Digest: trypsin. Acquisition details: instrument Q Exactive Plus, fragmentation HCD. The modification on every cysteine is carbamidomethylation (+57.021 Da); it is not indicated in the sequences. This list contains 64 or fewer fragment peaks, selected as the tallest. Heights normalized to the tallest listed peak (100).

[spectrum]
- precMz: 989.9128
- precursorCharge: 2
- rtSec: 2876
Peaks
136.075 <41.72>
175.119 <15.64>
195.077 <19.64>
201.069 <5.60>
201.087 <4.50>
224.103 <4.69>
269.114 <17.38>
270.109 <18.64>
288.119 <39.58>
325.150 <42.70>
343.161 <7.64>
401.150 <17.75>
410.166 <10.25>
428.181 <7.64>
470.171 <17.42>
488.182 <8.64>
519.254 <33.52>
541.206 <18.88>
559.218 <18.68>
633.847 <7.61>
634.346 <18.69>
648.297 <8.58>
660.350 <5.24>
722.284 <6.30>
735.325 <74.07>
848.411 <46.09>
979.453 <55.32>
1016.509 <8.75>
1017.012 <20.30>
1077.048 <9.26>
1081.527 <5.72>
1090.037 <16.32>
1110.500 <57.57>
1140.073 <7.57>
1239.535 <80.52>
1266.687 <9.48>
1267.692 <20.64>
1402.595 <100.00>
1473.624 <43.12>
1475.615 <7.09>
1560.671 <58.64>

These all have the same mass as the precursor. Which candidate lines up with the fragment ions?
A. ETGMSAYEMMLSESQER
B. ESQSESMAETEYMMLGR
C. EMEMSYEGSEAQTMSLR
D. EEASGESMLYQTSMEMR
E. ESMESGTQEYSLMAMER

Candidate A, ETGMSAYEMMLSESQER.

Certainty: confident, 99%
What each peak is: 1402.595 = y11, 1239.535 = y10, 735.325 = y6, 1560.671 = y13, 1110.500 = y9, 979.453 = y8, 848.411 = y7, 1473.624 = y12, 136.075 = immonium Y, 288.119 = b3, 519.254 = y4, 559.218 = b6-H2O, 270.109 = b3-H2O, 401.150 = b4-H2O, 175.119 = y1, 488.182 = b5-H2O, 648.297 = y5, 722.284 = b7-H2O